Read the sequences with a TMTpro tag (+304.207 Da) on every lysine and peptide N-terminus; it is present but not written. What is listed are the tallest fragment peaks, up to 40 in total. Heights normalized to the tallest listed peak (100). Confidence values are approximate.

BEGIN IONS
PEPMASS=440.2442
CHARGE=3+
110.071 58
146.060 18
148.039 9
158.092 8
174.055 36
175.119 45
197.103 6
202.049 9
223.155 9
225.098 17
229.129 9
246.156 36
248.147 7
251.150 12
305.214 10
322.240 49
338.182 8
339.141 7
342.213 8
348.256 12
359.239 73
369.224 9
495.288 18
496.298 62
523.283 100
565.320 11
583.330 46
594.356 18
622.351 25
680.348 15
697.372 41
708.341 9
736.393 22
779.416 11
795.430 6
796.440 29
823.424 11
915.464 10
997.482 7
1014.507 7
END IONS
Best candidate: W(+31.99)VNSHLAR (90%)
Mods: dioxidation on W1 | Neutral mass: 1317.711 Da
Peak annotations:
523.283 b1
359.239 y3
496.298 y4
110.071 imm. H
583.330 y5
175.119 y1
697.372 y6
246.156 y2
796.440 y7
622.351 b2
736.393 b3
495.288 a1
594.356 a2
225.098 internal-SH
680.348 y6-17
251.150 internal-HL
779.416 y7-17
565.320 y5-18
823.424 b4
305.214 cleaved tag
229.129 y2-17
223.155 internal-HL-28
338.182 internal-SHL
342.213 y3-17
158.092 y1-17
339.141 internal-NSH
197.103 internal-SH-28
795.430 a4

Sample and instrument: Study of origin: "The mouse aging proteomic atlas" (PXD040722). Organism: Mus musculus. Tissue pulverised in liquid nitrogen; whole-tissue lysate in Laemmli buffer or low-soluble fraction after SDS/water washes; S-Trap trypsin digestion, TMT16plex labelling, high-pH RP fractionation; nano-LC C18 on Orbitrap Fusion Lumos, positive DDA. The sample: strain: C57BL/6J; genotype: wild type; mixed in run: ages 6, 15, 24 and 30 months. Digestion of the proteins employed trypsin. Instrument | Orbitrap Fusion Lumos.